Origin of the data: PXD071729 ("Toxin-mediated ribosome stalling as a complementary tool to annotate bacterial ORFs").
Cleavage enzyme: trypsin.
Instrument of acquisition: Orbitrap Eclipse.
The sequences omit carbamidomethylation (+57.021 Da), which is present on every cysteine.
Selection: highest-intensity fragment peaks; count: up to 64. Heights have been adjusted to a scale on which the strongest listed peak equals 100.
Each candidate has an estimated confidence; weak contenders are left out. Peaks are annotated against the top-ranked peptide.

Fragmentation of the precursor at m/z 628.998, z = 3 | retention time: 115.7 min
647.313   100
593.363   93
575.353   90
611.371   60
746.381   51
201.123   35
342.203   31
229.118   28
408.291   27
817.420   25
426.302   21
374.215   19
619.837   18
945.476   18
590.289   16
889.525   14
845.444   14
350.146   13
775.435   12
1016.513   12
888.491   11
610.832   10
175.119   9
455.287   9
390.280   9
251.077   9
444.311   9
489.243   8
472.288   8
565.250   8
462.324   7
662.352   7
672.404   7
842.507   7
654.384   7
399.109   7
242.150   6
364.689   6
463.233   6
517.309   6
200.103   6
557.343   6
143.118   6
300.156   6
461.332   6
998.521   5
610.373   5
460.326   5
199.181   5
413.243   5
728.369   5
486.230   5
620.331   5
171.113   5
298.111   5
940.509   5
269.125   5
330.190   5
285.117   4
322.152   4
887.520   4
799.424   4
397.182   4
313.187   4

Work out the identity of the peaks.
ion	m/z
y6	647.313
y7	746.381
a2	201.123
b3	342.203
b2	229.118
y8	817.420
y3	374.215
y10	945.476
y5	590.289
y11	1016.513
y1	175.119
b4	455.287
y4	489.243
b6	654.384
internal IQ	242.150
y7-H2O(2+)	364.689
internal QA	200.103
internal AV-CO	143.118
y7-H2O	728.369
internal AV	171.113
b9	940.509
internal IQA	313.187

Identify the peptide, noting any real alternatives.
DLIIQASQAGAAVGTDAQR
Probability correct: 99%

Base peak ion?
m/z 647.313 is labelled y6, which refers to the last 6 residues (GTDAQR), charge 1+.

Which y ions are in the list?
y1, y3, y4, y5, y6, y7, y8, y10 and y11.

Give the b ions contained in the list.
b2, b3, b4, b6 and b9.